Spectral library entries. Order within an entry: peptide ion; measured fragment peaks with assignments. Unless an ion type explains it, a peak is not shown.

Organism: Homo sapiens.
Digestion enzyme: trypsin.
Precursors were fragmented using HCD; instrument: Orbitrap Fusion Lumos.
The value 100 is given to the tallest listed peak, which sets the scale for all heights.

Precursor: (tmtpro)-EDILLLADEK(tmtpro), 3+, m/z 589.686
775.452 <100> b4+,
662.368 <75> b3+,
888.536 <41> b5+,
451.320 <39> y1+,
549.284 <37> b2+,
695.390 <33> y3+,
766.427 <29> y4+,
580.363 <20> y2+,
305.214 <9> tag ion,
879.511 <7> y5+,
199.180 <6> int(IL-CO),
562.353 <6> y2-H2O+,
747.457 <6> a4+,
634.373 <4> a3+,
434.257 <4> b1+,
749.402 <4> y4-NH3+,
748.416 <4> y4-H2O+,
300.155 <4> int(LAD),
157.133 <3> int(LA-CO),
677.378 <3> y3-H2O+,
281.679 <3> y2-H2O++,
860.541 <3> a5+,
217.082 <2> int(DE-CO),
245.077 <2> int(DE),
227.175 <2> int(IL),
1001.619 <2> b6+,
185.128 <2> int(LA),
992.596 <1> y6+,
159.076 <1> int(AD-CO),
187.071 <1> int(AD)
Probability correct: 99%

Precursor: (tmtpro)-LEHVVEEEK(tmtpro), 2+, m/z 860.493
684.401 <100> b3+,
937.517 <100> y5+,
783.469 <96> b4+,
547.341 <72> b2+,
882.538 <60> b5+,
1173.644 <56> y7+,
418.299 <54> b1+,
838.449 <53> y4+,
1036.585 <45> y6+,
1011.580 <44> b6+,
451.320 <41> y1+,
709.406 <37> y3+,
1269.667 <36> b8+,
1140.623 <36> b7+,
1302.688 <35> y8+,
851.488 <31> prec-H2O++,
755.474 <27> a4+,
580.363 <26> y2+,
305.214 <23> tag ion,
656.405 <22> a3+,
390.304 <17> a1+,
820.437 <8> y4-H2O+,
519.347 <8> a2+,
1284.678 <7> y8-H2O+,
1112.631 <5> a7+,
854.543 <5> a5+,
983.586 <4> a6+,
1241.673 <4> a8+,
691.396 <4> y3-H2O+,
267.109 <4> int(EH),
587.326 <4> y7++,
366.177 <4> int(EHV),
919.506 <3> y5-H2O+,
237.134 <3> int(HV)
Probability correct: 99%

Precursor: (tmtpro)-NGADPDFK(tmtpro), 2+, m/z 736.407
810.468 <100> y4+,
662.343 <94> b4+,
598.389 <35> y2+,
451.320 <23> y1+,
874.423 <23> b6+,
419.258 <11> b1+,
305.214 <11> tag ion,
547.317 <9> b3+,
925.495 <8> y5+,
1053.553 <6> y7+,
476.279 <5> b2+,
727.895 <5> prec-NH3++,
645.317 <4> b4-NH3+,
713.414 <4> y3+,
519.321 <3> a3+,
727.406 <3> prec-H2O++,
792.458 <2> y4-H2O+,
391.263 <2> a1+,
696.392 <2> y3-NH3+,
759.394 <2> b5+,
908.469 <2> y5-NH3+
Probability correct: 99%

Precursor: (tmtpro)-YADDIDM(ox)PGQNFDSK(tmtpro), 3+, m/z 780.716
997.480 <100> b6+,
769.370 <91> b4+,
538.353 <53> y2+,
653.380 <52> y3+,
1144.515 <47> b7+,
914.491 <35> y5+,
800.448 <33> y4+,
283.140 <26> int(PGQ),
1080.519 <26> b7-CH4SO+,
451.321 <25> y1+,
598.816 <23> y8++,
882.454 <22> b5+,
654.343 <21> b3+,
468.279 <19> b1+,
590.303 <17> y8-NH3++,
1196.623 <13> y8+,
397.183 <13> int(PGQN),
539.316 <12> b2+,
263.070 <10> int(DM(ox)),
305.215 <10> tag ion,
759.384 <8> prec-CH4SO+++,
1099.572 <7> y7+,
1025.524 <6> y6-NH3+,
897.465 <6> y5-NH3+,
1179.597 <6> y8-NH3+,
544.252 <6> int(PGQNF),
854.459 <6> a5+,
440.283 <6> a1+,
1042.550 <5> y6+,
659.279 <5> int(PGQNFD),
120.081 <5> F immonium,
635.369 <5> y3-H2O+,
155.082 <5> int(PG),
1082.543 <5> y7-NH3+
Probability correct: 99%

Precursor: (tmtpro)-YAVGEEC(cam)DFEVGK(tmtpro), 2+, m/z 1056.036
508.342 <100> y2+,
539.315 <84> b2+,
468.278 <81> b1+,
638.384 <71> b3+,
1228.549 <55> b8+,
883.522 <53> y5+,
607.410 <51> y3+,
1504.660 <44> b10+,
1473.687 <44> y10+,
824.448 <32> b5+,
451.320 <28> y1+,
953.491 <27> b6+,
305.214 <26> tag ion,
440.283 <24> a1+,
1603.729 <24> b11+,
1158.578 <20> y7+,
1643.791 <20> y12+,
1287.622 <19> y8+,
736.453 <19> y4+,
695.405 <18> b4+,
1572.754 <18> y11+,
1375.617 <17> b9+,
610.389 <16> a3+,
1047.029 <16> prec-H2O++,
998.548 <14> y6+,
1113.521 <11> b7+,
1416.664 <7> y9+
Probability correct: 99%

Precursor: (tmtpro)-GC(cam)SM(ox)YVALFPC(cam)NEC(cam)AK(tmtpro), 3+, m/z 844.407
1182.557 <100> y7+,
756.334 <95> b4+,
919.398 <67> b5+,
136.076 <64> Y immonium,
451.320 <54> y1+,
1089.503 <53> b7+,
591.782 <37> y7++,
682.388 <36> y3+,
522.357 <31> y2+,
1018.466 <27> b6+,
1202.588 <26> b8+,
1025.506 <22> b7-CH4SO+,
258.091 <21> int(PC(cam)),
120.081 <21> F immonium,
925.475 <20> y5+,
954.468 <19> b6-CH4SO+,
811.430 <17> y4+,
1138.589 <16> b8-CH4SO+,
501.176 <15> int(PC(cam)NE),
305.214 <14> tag ion,
609.299 <14> b3+,
230.095 <13> int(PC(cam)-CO),
591.288 <13> b3-H2O+,
1085.505 <12> y6+,
1330.628 <11> y8+ isotope,
855.400 <11> b5-CH4SO+,
1329.625 <10> y8+,
372.133 <10> int(PC(cam)N),
522.267 <9> b2+,
1349.657 <9> b9+,
404.123 <7> int(C(cam)NE),
1165.535 <7> y7-NH3+,
891.404 <7> a5+,
583.270 <7> y7-NH3++,
692.337 <6> b4-CH4SO+,
793.421 <6> y4-H2O+,
990.473 <5> a6+,
275.081 <5> int(C(cam)N),
1285.661 <5> b9-CH4SO+
Probability correct: 99%